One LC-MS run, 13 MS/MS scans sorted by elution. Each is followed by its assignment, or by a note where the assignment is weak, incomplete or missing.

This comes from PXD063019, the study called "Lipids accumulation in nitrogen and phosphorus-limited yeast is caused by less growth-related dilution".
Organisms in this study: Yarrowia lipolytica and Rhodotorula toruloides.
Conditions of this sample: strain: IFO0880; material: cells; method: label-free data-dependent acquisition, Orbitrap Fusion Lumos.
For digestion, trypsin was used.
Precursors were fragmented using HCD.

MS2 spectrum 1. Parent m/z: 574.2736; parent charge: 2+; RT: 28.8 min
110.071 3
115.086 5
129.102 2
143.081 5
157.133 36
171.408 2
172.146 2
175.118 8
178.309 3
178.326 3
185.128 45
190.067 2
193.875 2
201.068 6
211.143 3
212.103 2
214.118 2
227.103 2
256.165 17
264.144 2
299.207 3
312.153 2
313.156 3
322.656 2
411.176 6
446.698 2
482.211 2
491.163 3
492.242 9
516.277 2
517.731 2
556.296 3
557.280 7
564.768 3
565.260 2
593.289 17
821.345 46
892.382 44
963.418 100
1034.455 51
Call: IAAAC[Nethylmaleimide]TSTER
ID confidence: 99%
Molecular formula: C46H78N14O18S
Theoretical neutral mass: 1146.5339 Da
Order not fixed by the main ion series: S7-E9
Assigned peaks: int. AA-28 115.09, int. AA 143.08, a2 157.13, y1 175.12, b2 185.13, int. AAA 214.12, b3 256.17, y6^2 411.18, y7^2 446.70, y8^2 482.21, y4 492.24, y9^2 517.73, y5 593.29, y6 821.35, y7 892.38, y8 963.42, y9 1034.46

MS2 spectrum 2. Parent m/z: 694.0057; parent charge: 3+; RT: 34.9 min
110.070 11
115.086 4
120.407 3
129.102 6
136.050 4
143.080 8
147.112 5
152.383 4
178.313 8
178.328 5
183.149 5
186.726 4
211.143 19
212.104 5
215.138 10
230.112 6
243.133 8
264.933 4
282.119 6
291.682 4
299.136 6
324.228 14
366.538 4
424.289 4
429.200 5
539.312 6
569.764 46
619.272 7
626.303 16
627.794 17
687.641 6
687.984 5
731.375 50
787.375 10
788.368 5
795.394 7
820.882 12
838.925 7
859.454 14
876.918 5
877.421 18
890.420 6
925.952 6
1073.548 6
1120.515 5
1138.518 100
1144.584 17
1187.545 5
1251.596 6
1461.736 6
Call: AASSSSGAPLLPN[Deamidated]GSNAHGAAGGK
ID confidence: 65%
Competing matches: AASSSSGAPLLPNGSN[Deamidated]AHGAAGGK, probability 10%
Positional isomers that this scan does not fully resolve.
Assigned peaks under the best match: H immonium 110.07, a2 115.09, y1-18 129.10, b2 143.08, y1 147.11, int. PL-28 183.15, int. PL 211.14, b3-18 212.10, b3 230.11, b4-18 299.14, int. PLL 324.23, y13^2 569.76, b8 619.27, y14^2 626.30, y16^2 731.38, y18^2 795.39, y19^2 838.93, y21^2 925.95, y13-18 1120.52, y13 1138.52, y14 1251.60, y16 1461.74

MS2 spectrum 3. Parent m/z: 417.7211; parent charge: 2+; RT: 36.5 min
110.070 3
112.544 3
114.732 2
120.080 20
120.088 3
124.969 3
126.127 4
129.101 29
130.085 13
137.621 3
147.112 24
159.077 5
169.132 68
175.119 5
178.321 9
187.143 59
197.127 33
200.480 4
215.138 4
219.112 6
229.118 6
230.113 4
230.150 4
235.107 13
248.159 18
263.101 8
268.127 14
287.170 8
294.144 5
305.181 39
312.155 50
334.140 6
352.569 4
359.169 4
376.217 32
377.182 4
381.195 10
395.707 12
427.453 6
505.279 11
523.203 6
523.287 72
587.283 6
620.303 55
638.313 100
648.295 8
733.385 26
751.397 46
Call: T[Dehydrated]LDFAGTK
ID confidence: 60%
Competing matches: TLD[Dehydrated]FAGTK, probability 25%
Positional isomers that this scan does not fully resolve.
Assigned peaks under the best match: F immonium 120.08, y1-18 129.10, y1-17 130.09, y1 147.11, int. GT 159.08, a2 169.13, b2 197.13, int. FA 219.11, int. LD 229.12, int. AGT 230.11, y2-18 230.15, int. DF-28 235.11, y2 248.16, int. DF 263.10, y3-18 287.17, b3-18 294.14, y3 305.18, b3 312.16, int. DFA 334.14, y4 376.22, int. FAGT 377.18, y5-18 505.28, y5 523.29, b6 587.28, y6-18 620.30, y6 638.31, y7-18 733.39, y7 751.40

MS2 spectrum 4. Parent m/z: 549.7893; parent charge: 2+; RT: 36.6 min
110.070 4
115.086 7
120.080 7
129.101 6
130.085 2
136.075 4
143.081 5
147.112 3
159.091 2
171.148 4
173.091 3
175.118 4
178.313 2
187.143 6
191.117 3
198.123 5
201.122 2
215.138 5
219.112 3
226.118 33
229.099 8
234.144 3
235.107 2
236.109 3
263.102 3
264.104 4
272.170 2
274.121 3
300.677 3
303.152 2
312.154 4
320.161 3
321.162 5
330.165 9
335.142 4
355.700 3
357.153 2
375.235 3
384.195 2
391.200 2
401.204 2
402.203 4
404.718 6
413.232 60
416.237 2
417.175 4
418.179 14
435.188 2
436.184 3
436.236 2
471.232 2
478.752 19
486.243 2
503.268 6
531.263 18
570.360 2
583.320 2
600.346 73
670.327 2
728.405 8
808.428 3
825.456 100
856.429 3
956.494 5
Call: AAMPQPQSLR
ID confidence: 99%
Molecular formula: C46H79N15O14S
Theoretical neutral mass: 1097.5652 Da
Order not fixed by the main ion series: P6-Q7, S8-L9
Assigned peaks: a2 115.09, b2 143.08, y1 175.12, int. PQ-28 198.12, int. SL 201.12, int. PQ 226.12, int. MP 229.10, b3 274.12, y5^2 300.68, y6-18^2 355.70, y3 375.24, y7-17^2 404.72, y7^2 413.23, y8^2 478.75, y5-17 583.32, y5 600.35, y6 728.41, y7-17 808.43, y7 825.46, y8 956.49

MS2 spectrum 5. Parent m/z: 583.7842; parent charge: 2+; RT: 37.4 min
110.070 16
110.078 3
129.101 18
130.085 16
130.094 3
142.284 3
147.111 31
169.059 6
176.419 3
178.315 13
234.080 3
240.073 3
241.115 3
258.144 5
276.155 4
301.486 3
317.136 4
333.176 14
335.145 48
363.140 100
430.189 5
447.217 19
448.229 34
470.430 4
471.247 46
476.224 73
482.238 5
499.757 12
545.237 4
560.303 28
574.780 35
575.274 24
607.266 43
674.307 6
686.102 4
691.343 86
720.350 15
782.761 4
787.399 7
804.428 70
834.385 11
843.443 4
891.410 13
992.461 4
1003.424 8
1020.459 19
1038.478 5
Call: AN[Ammonia-loss]GHLMLNGEK
ID confidence: 75%
Assigned peaks: H immonium 110.07, y1-18 129.10, y1-17 130.09, y1 147.11, b2 169.06, y2-18 258.14, y2 276.16, y3 333.18, a4 335.15, b4 363.14, y4-17 430.19, y4 447.22, a5 448.23, y8^2 471.25, b5 476.22, y9^2 499.76, y5 560.30, precursor-18^2 574.78, precursor-17^2 575.27, b6 607.27, y6-17 674.31, y6 691.34, b7 720.35, y7-17 787.40, y7 804.43, b8 834.39, b9 891.41, a10 992.46, b10-17 1003.42, b10 1020.46

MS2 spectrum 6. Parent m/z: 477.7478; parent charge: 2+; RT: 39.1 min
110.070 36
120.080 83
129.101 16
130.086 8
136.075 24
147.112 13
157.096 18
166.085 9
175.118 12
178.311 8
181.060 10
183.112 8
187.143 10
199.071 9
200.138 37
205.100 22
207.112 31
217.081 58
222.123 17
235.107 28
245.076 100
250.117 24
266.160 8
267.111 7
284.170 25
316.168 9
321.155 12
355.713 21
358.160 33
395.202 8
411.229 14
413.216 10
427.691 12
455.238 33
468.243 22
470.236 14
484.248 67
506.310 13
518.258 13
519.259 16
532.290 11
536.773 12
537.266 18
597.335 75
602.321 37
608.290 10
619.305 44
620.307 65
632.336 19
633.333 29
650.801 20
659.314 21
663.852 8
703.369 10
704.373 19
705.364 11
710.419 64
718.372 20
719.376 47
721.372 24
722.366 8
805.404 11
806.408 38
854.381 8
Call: DELLAEHK
ID confidence: 99%
Molecular formula: C41H67N11O15
Theoretical neutral mass: 953.4818 Da
Order not fixed by the main ion series: D1-E2
Assigned peaks: H immonium 110.07, y1-18 129.10, y1-17 130.09, y1 147.11, a2 217.08, b2 245.08, y2-18 266.16, y2 284.17, y6^2 355.71, b3 358.16, y3-18 395.20, y7-18^2 411.23, y3 413.22, y4 484.25, y5 597.34, y6 710.42

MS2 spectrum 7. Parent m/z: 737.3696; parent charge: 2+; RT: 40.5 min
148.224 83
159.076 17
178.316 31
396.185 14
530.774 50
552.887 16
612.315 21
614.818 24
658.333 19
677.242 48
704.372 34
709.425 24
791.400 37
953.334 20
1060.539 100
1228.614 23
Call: SASPAPTASPSFTPR
ID confidence: 90%
Molecular formula: C64H100N18O22
Theoretical neutral mass: 1472.7260 Da
Order not fixed by the main ion series: S1-A2, P4-A5, P6-A8, P10-R15
Assigned peaks: b2 159.08, b5-18 396.19, y10^2 530.77, y12^2 614.82, y13^2 658.33, y6 704.37, y7 791.40, y10 1060.54, y12 1228.61

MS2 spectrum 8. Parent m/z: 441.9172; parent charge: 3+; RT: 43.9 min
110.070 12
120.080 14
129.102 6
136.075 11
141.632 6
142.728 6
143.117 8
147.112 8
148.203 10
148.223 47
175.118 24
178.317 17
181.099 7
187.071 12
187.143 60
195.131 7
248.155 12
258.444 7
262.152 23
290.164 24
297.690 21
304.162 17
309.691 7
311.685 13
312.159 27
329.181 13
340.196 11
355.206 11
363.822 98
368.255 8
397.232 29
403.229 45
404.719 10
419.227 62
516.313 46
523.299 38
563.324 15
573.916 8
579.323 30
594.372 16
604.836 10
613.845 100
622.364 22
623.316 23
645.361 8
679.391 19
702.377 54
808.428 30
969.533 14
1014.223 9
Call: PTRPAVGELVER
ID confidence: 99%
Molecular formula: C57H98N18O18
Theoretical neutral mass: 1322.7306 Da
Order not fixed by the main ion series: P4-A5
Assigned peaks: y1 175.12, b2-18 181.10, int. GE 187.07, b5^2 262.15, y2 304.16, b6^2 311.69, b7^2 340.20, b3 355.21, y3 403.23, b8^2 404.72, y4 516.31, b5 523.30, y10^2 563.32, a6 594.37, y11-18^2 604.84, y11^2 613.85, b6 622.36, y5 645.36, b7 679.39, y6 702.38, b8 808.43, y9 969.53

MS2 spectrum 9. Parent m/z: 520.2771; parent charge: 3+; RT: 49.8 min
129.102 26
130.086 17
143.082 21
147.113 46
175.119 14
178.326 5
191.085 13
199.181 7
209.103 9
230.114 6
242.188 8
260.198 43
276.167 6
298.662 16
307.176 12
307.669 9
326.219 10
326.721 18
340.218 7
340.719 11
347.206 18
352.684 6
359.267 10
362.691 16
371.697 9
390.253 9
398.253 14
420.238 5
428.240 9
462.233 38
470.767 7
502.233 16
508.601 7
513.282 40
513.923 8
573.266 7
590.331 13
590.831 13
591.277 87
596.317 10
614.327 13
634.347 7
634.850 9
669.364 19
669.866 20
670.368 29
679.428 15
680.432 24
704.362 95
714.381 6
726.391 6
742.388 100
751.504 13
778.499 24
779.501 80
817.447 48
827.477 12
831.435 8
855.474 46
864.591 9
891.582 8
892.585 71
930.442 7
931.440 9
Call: RAAVDTQLLEDATR
ID confidence: 99%
Molecular formula: C64H111N21O24
Theoretical neutral mass: 1557.8111 Da
Order not fixed by the main ion series: R1-V4
Assigned peaks: int. AA 143.08, y1 175.12, int. TQ 230.11, y2 276.17, b6-18^2 298.66, b6^2 307.67, y3 347.21, y6^2 352.68, b7-18^2 362.69, b7^2 371.70, b4 398.25, b8^2 428.24, y4 462.23, b5 513.28, y5-18 573.27, y5 591.28, b6-18 596.32, b6 614.33, y6 704.36, b7 742.39, y7 817.45, a8 827.48, b8 855.47

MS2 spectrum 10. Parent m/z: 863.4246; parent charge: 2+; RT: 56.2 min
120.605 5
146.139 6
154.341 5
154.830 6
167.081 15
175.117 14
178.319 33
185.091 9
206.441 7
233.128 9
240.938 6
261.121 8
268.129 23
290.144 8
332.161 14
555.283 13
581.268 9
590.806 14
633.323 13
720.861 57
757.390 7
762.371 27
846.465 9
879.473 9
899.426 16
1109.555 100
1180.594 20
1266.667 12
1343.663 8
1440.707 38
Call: PSTPYAPIHEITEDR
ID confidence: 99%
Molecular formula: C76H116N20O26
Theoretical neutral mass: 1724.8370 Da
Order not fixed by the main ion series: P1-S2, P7-I8, I11-E13
Assigned peaks: b2-18 167.08, y1 175.12, b2 185.09, int. PY-28 233.13, int. PY 261.12, b3-18 268.13, y2 290.14, int. PYA 332.16, y9^2 555.28, y10^2 590.81, y5 633.32, y12^2 720.86, y6 762.37, y7 899.43, y9 1109.56, y10 1180.59, y11 1343.66, y12 1440.71

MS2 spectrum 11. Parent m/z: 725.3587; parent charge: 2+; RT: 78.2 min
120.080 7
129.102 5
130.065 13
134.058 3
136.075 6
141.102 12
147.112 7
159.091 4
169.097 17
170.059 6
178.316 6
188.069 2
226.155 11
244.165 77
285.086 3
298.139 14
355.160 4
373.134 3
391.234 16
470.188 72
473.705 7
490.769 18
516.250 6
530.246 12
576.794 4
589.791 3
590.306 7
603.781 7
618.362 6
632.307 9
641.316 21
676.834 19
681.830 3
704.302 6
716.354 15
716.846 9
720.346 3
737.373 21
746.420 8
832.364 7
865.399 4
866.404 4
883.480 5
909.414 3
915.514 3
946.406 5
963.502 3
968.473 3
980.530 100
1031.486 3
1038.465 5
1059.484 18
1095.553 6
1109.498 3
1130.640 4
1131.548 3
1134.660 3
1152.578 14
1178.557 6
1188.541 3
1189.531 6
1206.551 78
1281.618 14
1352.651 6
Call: PAEGDPHQNLFPK
ID confidence: 99%
Molecular formula: C65H96N18O20
Theoretical neutral mass: 1448.7048 Da
Order not fixed by the main ion series: none
Assigned peaks: F immonium 120.08, y1-18 129.10, a2 141.10, y1 147.11, b2 169.10, y2-18 226.16, y2 244.17, b3 298.14, b4 355.16, int. AEGD 373.13, y3 391.23, b5 470.19, b9^2 473.71, y8^2 490.77, b10^2 530.25, y10^2 576.79, int. PHQNL 590.31, b11^2 603.78, y5 618.36, y11-18^2 632.31, y11^2 641.32, y12^2 676.83, b7 704.30, precursor-18^2 716.35, precursor-17^2 716.85, int. PHQNLF 737.37, y6 746.42, b8 832.36, y7 883.48, b9 946.41, y8-17 963.50, y8 980.53, a10 1031.49, b10 1059.48, y9 1095.55, y10 1152.58, a11 1178.56, b11-18 1188.54, b11-17 1189.53, b11 1206.55, y11 1281.62, y12 1352.65

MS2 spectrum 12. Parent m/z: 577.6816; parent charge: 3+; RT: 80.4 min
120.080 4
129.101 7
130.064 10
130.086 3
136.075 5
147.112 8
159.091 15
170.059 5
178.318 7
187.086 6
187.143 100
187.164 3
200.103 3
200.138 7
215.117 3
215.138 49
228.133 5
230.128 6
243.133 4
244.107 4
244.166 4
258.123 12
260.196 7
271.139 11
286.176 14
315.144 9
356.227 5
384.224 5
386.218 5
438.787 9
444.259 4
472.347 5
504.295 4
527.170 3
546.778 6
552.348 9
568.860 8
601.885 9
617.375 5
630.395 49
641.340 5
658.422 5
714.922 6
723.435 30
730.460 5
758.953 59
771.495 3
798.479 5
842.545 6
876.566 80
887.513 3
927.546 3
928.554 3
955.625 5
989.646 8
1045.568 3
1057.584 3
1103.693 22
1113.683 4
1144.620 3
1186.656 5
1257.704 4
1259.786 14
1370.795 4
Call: TLAWGVNLPAHVVIIK
ID confidence: 99%
Molecular formula: C83H135N21O19
Theoretical neutral mass: 1730.0243 Da
Order not fixed by the main ion series: T1-L2, P9-V12
Assigned peaks: y1-18 129.10, y1-17 130.09, y1 147.11, W immonium 159.09, y3^2 187.14, int. NL-28 200.14, b2 215.14, int. NL 228.13, int. AW-28 230.13, int. WG 244.11, int. AW 258.12, y2 260.20, int. GVN 271.14, b3 286.18, int. AWG 315.14, int. GVNL 384.22, y8^2 438.79, y4 472.35, int. PAHVV 504.30, y10^2 552.35, y11^2 601.89, int. PAHVVI 617.38, y12^2 630.40, y13-17^2 714.92, y13^2 723.44, y14^2 758.95, y8 876.57, y9 989.65, y10 1103.69, y12 1259.79

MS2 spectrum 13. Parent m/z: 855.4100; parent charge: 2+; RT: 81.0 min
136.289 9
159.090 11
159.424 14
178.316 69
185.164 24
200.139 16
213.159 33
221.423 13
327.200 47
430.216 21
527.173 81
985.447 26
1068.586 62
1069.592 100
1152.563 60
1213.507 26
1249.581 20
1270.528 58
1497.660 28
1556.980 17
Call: LVNLGC[Nethylmaleimide]ATGHPSWVM
ID confidence: 90%
Molecular formula: C76H116N20O21S2
Theoretical neutral mass: 1708.8065 Da
Order not fixed by the main ion series: L1-V2, A7-M15
Assigned peaks: W immonium 159.09, a2 185.16, b2 213.16, b3 327.20, y9 985.45, y10 1213.51, y11 1270.53, y13 1497.66